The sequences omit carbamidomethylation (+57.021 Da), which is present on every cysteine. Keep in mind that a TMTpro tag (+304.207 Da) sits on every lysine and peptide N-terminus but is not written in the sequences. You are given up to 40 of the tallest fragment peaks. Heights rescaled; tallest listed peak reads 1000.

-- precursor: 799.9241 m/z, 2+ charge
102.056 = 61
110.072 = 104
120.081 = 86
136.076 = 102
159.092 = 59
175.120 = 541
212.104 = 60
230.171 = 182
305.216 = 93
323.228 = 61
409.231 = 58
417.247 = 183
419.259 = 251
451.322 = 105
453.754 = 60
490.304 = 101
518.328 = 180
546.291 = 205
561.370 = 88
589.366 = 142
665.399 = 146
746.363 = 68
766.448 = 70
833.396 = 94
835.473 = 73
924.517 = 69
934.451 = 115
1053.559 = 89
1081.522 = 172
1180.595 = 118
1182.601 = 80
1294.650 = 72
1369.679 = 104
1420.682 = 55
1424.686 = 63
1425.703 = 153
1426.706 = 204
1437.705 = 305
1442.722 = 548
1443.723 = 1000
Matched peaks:
| m/z | ion |
|---|---|
| 175.120 | y(1) |
| 419.259 | b(1) |
| 546.291 | y(4) |
| 417.247 | y(3) |
| 518.328 | b(2) |
| 1081.522 | y(9) |
| 665.399 | b(3) |
| 1180.595 | y(10) |
| 934.451 | y(8) |
| 833.396 | y(7) |
| 305.216 | cleaved tag |
| 1053.559 | b(7) |
| 120.081 | F immonium |
| 1182.601 | b(8) |
| 835.473 | b(5)-H2O |
| 766.448 | b(4) |
| 924.517 | b(6) |
| 102.056 | E immonium |
Hits: {"NVFTSAEELER": "99%"}
Mods: only the fixed ones | Elemental formula: C63[13C]7H112N16[15N]2O24 | Theoretical neutral mass: 1597.8272 Da | Precursor mass error: +4.0 ppm | Matched intensity: 42% | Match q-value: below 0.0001 | Precursor neutral mass: 1597.834 Da | Stretches of unproven order: S5-A6, L9-E10

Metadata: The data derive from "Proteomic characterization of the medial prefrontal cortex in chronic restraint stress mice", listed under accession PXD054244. Sample species: Mus musculus. Experimental condition: material: medial prefrontal cortex. The digestion used trypsin. Data acquired on Orbitrap Fusion Lumos.